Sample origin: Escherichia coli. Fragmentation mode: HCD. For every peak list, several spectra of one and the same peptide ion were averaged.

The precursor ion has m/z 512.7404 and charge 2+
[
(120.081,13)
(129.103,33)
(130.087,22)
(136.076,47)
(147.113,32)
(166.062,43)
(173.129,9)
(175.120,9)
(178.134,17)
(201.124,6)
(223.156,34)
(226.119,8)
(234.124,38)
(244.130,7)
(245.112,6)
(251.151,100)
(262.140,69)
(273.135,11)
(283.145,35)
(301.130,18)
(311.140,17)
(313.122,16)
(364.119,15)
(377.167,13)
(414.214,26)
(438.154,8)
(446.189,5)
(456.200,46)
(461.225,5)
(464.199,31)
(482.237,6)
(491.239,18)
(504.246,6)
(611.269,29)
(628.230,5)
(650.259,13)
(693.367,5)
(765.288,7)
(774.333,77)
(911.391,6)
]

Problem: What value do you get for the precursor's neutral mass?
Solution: 1023.466 Da, from (m/z − 1.00728) × 2.

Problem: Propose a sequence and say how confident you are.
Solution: LHYFSDDK, firm, 99%

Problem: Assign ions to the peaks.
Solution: imm F 120.081, y1-H2O 129.103, y1-NH3 130.087, imm Y 136.076, y1 147.113, a2 223.156, y2-H2O 244.130, y2-NH3 245.112, b2 251.151, y2 262.140, int(HY-CO) 273.135, int(YF-CO) 283.145, int(HY) 301.130, int(YF) 311.140, y3 377.167, b3 414.214, y4-H2O 446.189, y7(2+) 456.200, y4 464.199, y5 611.269, y6 774.333, y7 911.391

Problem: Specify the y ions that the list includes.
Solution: y1, y2, y3, y4, y5, y6 and y7.